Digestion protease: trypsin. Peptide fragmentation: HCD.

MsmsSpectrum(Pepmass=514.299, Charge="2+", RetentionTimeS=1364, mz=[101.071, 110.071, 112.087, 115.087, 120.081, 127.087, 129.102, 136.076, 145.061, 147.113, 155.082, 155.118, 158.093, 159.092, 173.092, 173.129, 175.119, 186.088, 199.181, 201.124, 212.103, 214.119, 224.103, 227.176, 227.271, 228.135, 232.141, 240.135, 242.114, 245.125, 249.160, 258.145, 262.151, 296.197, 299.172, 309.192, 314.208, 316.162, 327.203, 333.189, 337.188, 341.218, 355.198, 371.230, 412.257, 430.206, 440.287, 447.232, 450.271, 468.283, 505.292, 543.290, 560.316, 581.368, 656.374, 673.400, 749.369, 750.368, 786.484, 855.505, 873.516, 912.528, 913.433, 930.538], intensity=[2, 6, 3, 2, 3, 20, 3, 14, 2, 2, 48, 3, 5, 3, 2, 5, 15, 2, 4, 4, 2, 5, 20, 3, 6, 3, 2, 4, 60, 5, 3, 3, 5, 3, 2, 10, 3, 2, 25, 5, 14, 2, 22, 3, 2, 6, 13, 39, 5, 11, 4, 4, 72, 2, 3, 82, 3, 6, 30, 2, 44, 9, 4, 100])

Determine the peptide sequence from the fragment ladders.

The precursor sits at m/z 514.299 with charge 2+, so the neutral mass is 1026.583 Da.

y series, read from the C-terminus, starting from water plus a proton (19.018):
y1 175.119: +156.101 = R
y2 262.151: +87.032 = S
y3 333.189: +71.038 = A
y4 447.232: +114.043 = N
y5 560.316: +113.084 = L/I
y6 673.400: +113.084 = L/I
y7 786.484: +113.084 = L/I
y8 873.516: +87.032 = S
y9 930.538: +57.022 = G
Subtracting the last y ion from MH+: 97.05 = P

From a start of one proton (1.007), the b ions read from the N-terminal end:
b2 155.082: +154.075 = possibly G + P (order not shown)
b3 242.114: +87.032 = S
b4 355.198: +113.084 = L/I
b5 468.283: +113.085 = L/I
b6 581.368: +113.085 = L/I

With a calculated mass of 1026.582 Da, PGSLLINASR is the matched peptide. The mass differences alone cannot distinguish L from I.

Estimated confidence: 99%
Fragment assignments:
* 175.119 = y_1
* 262.151 = y_2
* 333.189 = y_3
* 447.232 = y_4
* 560.316 = y_5
* 673.400 = y_6
* 786.484 = y_7
* 873.516 = y_8
* 930.538 = y_9
* 155.082 = b_2
* 242.114 = b_3
* 355.198 = b_4
* 468.283 = b_5
* 581.368 = b_6
* 158.093 = y_1-NH3
* 245.125 = y_2-NH3
* 316.162 = y_3-NH3
* 430.206 = y_4-NH3
* 543.290 = y_5-NH3
* 656.374 = y_6-NH3
* 855.505 = y_8-H2O
* 912.528 = y_9-H2O
* 224.103 = b_3-H2O
* 337.188 = b_4-H2O
* 450.271 = b_5-H2O
* 127.087 = a_2
* 214.119 = a_3
* 327.203 = a_4
* 440.287 = a_5
* 505.292 = prec-H2O(2+)
* 145.061 = internal GS
* 173.129 = internal SL-CO
* 186.088 = internal NA
* 199.181 = internal LL-CO
* 201.124 = internal SL
* 227.176 = internal LL
* 228.135 = internal IN
* 240.135 = internal GSL-H2O
* 258.145 = internal GSL
* 296.197 = internal SLL-H2O
* 299.172 = internal INA
* 314.208 = internal SLL
* 341.218 = internal LIN
* 371.230 = internal GSLL
* 412.257 = internal LINA
* 112.087 = immonium R-NH3